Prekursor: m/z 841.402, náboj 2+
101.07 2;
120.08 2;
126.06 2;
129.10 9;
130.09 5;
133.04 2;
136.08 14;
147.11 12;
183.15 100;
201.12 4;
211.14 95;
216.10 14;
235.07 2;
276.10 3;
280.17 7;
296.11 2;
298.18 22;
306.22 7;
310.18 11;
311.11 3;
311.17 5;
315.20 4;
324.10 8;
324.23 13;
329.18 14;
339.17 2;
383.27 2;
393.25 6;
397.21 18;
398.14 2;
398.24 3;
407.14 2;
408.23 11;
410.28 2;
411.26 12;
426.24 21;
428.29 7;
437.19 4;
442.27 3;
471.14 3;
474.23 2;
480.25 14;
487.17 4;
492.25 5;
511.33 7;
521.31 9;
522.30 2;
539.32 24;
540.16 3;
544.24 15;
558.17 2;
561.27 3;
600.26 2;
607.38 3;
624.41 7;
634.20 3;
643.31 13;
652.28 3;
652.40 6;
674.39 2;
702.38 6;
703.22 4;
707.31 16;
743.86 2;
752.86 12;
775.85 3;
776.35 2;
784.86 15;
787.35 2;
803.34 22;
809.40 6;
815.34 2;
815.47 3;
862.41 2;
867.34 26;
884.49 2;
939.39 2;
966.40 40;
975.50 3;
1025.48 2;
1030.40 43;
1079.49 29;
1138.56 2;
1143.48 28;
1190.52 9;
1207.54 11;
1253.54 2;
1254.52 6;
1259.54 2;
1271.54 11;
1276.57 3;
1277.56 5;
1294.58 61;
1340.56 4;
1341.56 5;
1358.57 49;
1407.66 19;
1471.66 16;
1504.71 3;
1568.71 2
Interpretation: LPISQLYC(+57.02)YM(+15.99)SYK (confidence 0.99)
Modifications: carbamidomethylation on C8 and oxidation on M10
Formula: C77H116N16O22S2
Theoretical neutral mass: 1680.7892 Da
Backbone bonds with an ion: 12 of 12
Explained peaks: imm Q at 101.07, y1-H2O at 129.10, y1-NH3 at 130.09, imm C(cam) at 133.04, imm Y at 136.08, y1 at 147.11, a2 at 183.15, internal IS at 201.12, b2 at 211.14, internal SQ at 216.10, internal M(+15.99)S at 235.07, internal PIS-H2O at 280.17, internal YC(+57.02)-CO at 296.11, internal PIS at 298.18, b3-H2O at 306.22, y2 at 310.18, internal YM(+15.99) at 311.11, internal ISQ-H2O at 311.17, internal YC(+57.02) at 324.10, b3 at 324.23, internal ISQ at 329.18, a4 at 383.27, b4-H2O at 393.25, y3 at 397.21, internal YM(+15.99)S at 398.14, b4 at 411.26, internal PISQ at 426.24, internal LYC(+57.02) at 437.19, internal ISQL at 442.27, internal C(+57.02)YM(+15.99) at 471.14, y4-CH4SO at 480.25, internal YC(+57.02)Y at 487.17, internal SQLY at 492.25, a5 at 511.33, b5-H2O at 521.31, b5-NH3 at 522.30, b5 at 539.32, y4 at 544.24, internal C(+57.02)YM(+15.99)S at 558.17, a6 at 624.41, internal YC(+57.02)YM(+15.99) at 634.20, y5-CH4SO at 643.31, b6 at 652.40, internal PISQLY at 702.38, y5 at 707.31, y12-CH4SO++ at 752.86, y12-H2O++ at 775.85, y12-NH3++ at 776.35, y12++ at 784.86, y6-CH4SO at 803.34, p-CH4SO++ at 809.40, b7 at 815.47, y6 at 867.34, y7-CH4SO at 966.40, b8 at 975.50, y7 at 1030.40, y8-CH4SO at 1079.49, b9 at 1138.56, y8 at 1143.48, y9-CH4SO at 1207.54, y9-H2O at 1253.54, y9-NH3 at 1254.52, y9 at 1271.54, y10-CH4SO at 1294.58, y10-H2O at 1340.56, y10-NH3 at 1341.56, y10 at 1358.57, y11-CH4SO at 1407.66, y11 at 1471.66, y12-CH4SO at 1504.71, y12 at 1568.71

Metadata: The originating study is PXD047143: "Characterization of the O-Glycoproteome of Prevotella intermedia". Sample organism: Prevotella intermedia ATCC 25611 = DSM 20706. The sample: strain: ATCC 25611. Proteins were cut into peptides with trypsin. Data acquired on Orbitrap Fusion Lumos.